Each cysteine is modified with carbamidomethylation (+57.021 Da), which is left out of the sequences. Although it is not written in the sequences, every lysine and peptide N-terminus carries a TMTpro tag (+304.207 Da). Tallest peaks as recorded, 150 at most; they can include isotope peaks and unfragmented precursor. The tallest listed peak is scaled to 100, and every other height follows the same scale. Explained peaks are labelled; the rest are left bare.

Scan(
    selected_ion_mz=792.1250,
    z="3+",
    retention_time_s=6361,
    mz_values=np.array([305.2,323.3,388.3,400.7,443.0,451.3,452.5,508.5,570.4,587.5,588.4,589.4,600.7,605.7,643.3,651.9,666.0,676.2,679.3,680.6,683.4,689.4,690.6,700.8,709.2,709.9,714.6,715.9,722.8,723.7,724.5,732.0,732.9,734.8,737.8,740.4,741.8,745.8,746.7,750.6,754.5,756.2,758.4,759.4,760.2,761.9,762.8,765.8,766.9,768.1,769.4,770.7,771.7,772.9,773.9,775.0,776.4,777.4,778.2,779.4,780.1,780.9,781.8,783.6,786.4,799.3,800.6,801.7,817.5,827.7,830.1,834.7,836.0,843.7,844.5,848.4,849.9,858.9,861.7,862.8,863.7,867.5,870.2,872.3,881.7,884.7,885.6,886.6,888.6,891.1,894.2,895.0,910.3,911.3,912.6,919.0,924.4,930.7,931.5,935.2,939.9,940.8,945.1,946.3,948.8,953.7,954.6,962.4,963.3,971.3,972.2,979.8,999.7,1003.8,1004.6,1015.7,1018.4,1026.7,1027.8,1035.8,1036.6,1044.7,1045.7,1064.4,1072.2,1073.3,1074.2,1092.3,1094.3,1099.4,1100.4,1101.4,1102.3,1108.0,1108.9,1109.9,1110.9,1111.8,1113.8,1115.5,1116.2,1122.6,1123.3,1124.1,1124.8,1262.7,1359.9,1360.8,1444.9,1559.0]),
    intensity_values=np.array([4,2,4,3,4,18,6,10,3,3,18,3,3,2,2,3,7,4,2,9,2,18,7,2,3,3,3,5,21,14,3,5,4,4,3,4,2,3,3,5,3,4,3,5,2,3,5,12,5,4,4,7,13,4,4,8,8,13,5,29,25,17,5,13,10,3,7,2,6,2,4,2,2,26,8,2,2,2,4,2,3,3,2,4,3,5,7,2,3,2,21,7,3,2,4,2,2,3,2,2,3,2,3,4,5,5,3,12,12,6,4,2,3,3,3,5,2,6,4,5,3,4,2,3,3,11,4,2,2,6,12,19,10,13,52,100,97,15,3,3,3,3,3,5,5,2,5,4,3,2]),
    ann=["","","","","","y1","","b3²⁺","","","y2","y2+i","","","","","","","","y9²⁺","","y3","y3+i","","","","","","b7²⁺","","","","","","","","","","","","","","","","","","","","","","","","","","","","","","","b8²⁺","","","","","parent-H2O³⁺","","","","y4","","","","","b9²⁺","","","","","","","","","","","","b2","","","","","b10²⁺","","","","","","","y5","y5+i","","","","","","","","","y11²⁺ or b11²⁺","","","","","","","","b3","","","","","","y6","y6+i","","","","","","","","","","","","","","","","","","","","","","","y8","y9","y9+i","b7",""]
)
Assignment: FKMPSMNIQTHK
Certainty: very strong
Modifications: only the fixed ones | Calculated mass: 2373.3483 Da | Intensity explained: 22% | Precursor neutral mass: 2373.353 Da

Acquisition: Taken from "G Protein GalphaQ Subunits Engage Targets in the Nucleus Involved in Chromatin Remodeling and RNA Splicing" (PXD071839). Sample from Homo sapiens. Experimental condition: strain: HEK293A; material: cells; extract: streptavidin pulldown of biotinylated proteins; multiplexed conditions: Galphaq(Q209L)-TurboID, Galphaq(wild type)-TurboID, TurboID-CaaX control. The protease here was trypsin. Fragment spectra were generated by CID and measured on Orbitrap Fusion. Fragment tolerance: 0.5 m/z.